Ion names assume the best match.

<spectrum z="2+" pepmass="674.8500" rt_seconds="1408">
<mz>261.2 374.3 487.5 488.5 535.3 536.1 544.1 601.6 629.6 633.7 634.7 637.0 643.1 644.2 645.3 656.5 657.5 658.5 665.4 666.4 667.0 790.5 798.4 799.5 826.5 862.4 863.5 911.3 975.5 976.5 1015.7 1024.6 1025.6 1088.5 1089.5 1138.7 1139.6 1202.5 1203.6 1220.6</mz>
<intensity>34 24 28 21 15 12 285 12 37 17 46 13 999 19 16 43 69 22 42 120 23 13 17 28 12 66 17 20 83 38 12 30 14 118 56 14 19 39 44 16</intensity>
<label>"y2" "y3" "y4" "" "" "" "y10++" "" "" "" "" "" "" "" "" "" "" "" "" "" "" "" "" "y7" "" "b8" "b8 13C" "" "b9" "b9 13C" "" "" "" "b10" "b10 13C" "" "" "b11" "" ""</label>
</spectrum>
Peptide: M[+15.9949]DASERGVLLNK (very strong, 99%)
Elemental formula: C55H97N17O20S
Theoretical neutral mass: 1347.6816 Da

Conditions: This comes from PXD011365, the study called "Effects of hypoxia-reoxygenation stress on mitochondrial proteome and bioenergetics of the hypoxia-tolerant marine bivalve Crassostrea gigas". Sample origin: Magallana gigas. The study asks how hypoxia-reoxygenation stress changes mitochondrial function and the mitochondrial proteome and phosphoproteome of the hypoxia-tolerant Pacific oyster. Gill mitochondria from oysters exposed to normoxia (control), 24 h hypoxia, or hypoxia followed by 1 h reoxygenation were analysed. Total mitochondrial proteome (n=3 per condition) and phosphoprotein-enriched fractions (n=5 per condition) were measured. Sample details: material: gill mitochondria. Protein cleavage by trypsin. Fragmentation | CID. Fragments were measured at unit resolution, so match them within 0.5 m/z.